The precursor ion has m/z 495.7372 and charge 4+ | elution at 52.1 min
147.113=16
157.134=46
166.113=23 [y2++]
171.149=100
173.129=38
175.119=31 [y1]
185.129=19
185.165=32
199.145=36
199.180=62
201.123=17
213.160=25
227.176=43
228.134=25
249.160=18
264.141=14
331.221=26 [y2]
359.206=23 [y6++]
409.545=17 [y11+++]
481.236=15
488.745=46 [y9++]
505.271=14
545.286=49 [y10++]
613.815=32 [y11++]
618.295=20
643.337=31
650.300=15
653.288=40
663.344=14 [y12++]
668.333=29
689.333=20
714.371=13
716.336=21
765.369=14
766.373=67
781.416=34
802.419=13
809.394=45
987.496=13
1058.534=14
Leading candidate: M[Oxidation]NEYTVHLGSDTLGDRR
Assignment confidence: 90%
Formula: C81H130N26O30S | Bond coverage: 7 of 16 | Species: Homo sapiens | Order not fixed by the main ion series: M1-T5, G9-D11, T12-D15

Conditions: Sample origin: Homo sapiens. Experimental condition: material: wound fluid; clinical group: fingertip amputation wound; treatment: silicone finger cap. The peptides result from digestion with trypsin. The mass spectrometer was Q Exactive HF.